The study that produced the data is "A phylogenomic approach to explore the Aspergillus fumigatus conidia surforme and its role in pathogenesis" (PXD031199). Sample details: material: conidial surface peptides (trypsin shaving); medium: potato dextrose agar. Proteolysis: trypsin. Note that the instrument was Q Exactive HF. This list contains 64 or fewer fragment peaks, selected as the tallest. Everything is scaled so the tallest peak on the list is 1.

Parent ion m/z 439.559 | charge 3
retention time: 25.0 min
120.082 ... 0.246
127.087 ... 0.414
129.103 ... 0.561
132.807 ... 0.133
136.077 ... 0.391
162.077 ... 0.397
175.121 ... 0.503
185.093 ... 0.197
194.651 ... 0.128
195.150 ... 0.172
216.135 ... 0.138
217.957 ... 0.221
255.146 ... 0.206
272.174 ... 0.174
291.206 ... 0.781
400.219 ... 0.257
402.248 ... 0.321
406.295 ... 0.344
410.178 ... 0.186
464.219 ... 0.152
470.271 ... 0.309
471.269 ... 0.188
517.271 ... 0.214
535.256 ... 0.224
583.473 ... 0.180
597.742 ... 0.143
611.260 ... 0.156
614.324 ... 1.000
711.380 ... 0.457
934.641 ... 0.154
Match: KSTM(ox)AAPPDNLR 99%
Modified residues: oxidation on M4
Elemental formula: C54H93N17O19S
Monoisotopic mass: 1315.6554 Da
Backbone bonds with an ion: 8 of 11
Observed mass: 1315.655 Da
Annotation: 175.12 y(1); 216.14 b(2); 400.22 b(4)-64; 402.25 y(3); 464.22 b(4); 517.27 y(4); 535.26 b(5); 614.32 y(5); 711.38 y(6)